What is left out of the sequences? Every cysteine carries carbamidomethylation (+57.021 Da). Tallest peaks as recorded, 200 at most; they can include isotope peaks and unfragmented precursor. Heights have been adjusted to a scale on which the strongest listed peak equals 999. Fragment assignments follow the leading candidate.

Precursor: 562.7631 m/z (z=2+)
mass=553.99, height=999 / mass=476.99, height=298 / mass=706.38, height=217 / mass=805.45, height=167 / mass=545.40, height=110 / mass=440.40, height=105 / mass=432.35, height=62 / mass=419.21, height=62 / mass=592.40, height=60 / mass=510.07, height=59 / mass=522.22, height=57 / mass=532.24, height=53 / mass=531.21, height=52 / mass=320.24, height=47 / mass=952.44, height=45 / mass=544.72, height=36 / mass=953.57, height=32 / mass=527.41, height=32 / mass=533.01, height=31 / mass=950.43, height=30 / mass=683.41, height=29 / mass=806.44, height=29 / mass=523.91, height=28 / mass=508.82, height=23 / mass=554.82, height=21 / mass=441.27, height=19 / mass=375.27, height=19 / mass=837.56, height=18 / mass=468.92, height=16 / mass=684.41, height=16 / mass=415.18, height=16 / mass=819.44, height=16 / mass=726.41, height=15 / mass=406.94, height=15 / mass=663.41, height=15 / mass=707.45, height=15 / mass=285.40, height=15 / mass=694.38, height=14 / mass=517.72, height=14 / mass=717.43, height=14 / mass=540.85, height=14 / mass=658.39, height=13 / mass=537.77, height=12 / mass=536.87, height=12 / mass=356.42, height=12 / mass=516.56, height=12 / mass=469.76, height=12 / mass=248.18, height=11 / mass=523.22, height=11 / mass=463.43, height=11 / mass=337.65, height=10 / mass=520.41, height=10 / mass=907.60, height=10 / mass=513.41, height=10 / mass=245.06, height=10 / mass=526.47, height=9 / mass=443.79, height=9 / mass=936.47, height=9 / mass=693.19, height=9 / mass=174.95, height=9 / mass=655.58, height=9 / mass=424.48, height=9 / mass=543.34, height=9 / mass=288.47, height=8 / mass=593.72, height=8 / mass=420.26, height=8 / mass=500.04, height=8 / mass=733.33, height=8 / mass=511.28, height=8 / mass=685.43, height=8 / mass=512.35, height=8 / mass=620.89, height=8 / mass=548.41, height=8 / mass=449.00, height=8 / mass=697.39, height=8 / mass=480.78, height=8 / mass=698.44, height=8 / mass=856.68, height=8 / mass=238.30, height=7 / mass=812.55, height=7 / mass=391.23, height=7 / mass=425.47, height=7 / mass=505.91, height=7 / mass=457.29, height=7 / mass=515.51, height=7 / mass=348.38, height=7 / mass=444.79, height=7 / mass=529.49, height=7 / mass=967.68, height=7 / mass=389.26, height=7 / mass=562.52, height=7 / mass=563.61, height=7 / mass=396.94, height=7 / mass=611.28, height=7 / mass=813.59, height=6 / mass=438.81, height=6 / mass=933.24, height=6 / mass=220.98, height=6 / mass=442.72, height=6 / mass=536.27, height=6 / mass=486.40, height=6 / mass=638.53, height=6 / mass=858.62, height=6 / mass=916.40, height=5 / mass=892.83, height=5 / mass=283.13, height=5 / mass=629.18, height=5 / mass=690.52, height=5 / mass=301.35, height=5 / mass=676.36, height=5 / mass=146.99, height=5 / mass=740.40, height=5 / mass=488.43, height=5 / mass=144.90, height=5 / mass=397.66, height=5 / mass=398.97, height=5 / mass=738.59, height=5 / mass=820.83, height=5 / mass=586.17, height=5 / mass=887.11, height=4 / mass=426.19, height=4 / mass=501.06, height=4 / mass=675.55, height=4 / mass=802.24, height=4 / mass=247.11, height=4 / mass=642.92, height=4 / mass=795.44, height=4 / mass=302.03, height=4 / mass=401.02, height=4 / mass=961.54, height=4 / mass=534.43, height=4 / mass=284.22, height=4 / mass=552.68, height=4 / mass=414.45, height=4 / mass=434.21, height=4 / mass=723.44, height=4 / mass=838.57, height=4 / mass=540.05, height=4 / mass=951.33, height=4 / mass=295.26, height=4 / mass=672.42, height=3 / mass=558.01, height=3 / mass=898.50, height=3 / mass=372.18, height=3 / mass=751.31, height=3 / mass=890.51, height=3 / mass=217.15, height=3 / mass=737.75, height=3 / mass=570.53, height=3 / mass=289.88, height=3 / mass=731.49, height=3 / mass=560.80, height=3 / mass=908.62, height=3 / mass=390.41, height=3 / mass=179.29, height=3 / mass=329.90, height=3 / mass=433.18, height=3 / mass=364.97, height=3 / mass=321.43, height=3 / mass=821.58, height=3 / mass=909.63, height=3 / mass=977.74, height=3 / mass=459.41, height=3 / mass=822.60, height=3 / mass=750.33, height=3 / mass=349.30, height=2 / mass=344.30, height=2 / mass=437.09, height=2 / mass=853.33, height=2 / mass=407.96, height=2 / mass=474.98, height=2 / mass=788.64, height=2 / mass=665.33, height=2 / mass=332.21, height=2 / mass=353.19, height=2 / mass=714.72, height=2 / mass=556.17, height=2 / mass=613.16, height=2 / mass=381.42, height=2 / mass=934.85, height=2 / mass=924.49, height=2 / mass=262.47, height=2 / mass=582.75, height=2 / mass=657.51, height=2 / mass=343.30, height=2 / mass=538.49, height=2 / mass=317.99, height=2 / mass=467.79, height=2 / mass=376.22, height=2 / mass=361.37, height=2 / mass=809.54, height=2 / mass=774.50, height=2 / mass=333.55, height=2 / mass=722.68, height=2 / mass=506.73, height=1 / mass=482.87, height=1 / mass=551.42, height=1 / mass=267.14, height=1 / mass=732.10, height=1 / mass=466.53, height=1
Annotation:
432.35 y4
592.40 y5 +C
706.38 y6 +N
805.45 y7 +V
952.44 y8 +M[Oxidation]
476.99 y8 2+
527.41 y9 2+ +T
320.24 b3 +ATM[Oxidation]
419.21 b4 +V
950.43 b9
553.99 parent-H2O 2+
420.26 b4 iso1
433.18 y4 iso1
707.45 y6 iso1
806.44 y7 iso1
951.33 b9 iso1
953.57 y8 iso1
Potential peptides:
1. ATM[Oxidation]VNCGSLR, 99%
Chemical formula: C43H77N15O16S2; Theoretical neutral mass: 1123.5114 Da; Precursor error: +0.2 ppm; Share of listed intensity explained: 56%; Bonds covered: 7 of 9; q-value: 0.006; Measured neutral mass: 1123.512 Da

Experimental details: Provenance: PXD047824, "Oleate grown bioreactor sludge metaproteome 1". Sample conditions: organism: bioreactor sludge microbial community; material: anaerobic bioreactor sludge; treatment: oleate (C18:1); medium: oleate; extract: SDS-PAGE gel fraction, trypsin digest; method: nanoLC-MS/MS, LTQ-Orbitrap. Proteolytic enzyme: trypsin. Fragmentation: CID. MS2 resolution: low (0.5 m/z tolerance).